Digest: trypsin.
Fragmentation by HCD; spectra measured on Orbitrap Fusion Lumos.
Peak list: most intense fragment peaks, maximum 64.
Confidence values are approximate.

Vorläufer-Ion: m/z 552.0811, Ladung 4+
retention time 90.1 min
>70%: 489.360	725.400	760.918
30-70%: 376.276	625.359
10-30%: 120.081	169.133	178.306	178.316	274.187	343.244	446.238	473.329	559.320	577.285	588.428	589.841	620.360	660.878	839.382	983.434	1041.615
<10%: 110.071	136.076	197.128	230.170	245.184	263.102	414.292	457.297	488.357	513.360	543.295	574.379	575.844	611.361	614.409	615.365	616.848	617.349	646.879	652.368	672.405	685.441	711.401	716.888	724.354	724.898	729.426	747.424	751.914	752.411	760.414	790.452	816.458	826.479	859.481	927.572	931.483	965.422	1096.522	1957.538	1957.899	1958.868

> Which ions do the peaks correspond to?
376.28: y1+ +K[TMT6plex]; 489.36: y2+ +L; 245.18: y2++; 588.43: y3+ +V; 343.24: y4++ +P; 414.29: b2+ +[TMT6plex]-AL; 513.36: b3+ +V; 614.41: b4+ +T; 685.44: b5+ +A; 927.57: b7+ +LE; 1041.62: b8+ +N; 589.84: b9++ +H; 625.36: b10++ +A; 660.88: b11++ +A; 725.40: b12++ +E; 760.92: b13++ +A; 616.85: b10-NH3++; 652.37: b11-NH3++; 716.89: b12-NH3++; 751.91: b13-H2O++; 752.41: b13-NH3++; 169.13: int. PV-CO; 197.13: int. PV; 110.07: imm. H; 230.17: whole tag; 617.35: b10-NH3++ isotope

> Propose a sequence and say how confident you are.
[TMT6plex]-ALVTALENHAAEAPVLK[TMT6plex], probability 99%
Likely co-fragmented peptide: [TMT6plex]-DTMFDSGLLGDVR/3 at m/z 552.28, with 274.19: y2+; 446.24: y4+; 559.32: y5+; 577.29: b3+; 672.41: y6+; 724.35: b4+; 729.43: y7+; 816.46: y8+; 839.38: b5+; 931.48: y9+; 983.43: b7+; 1096.52: b8+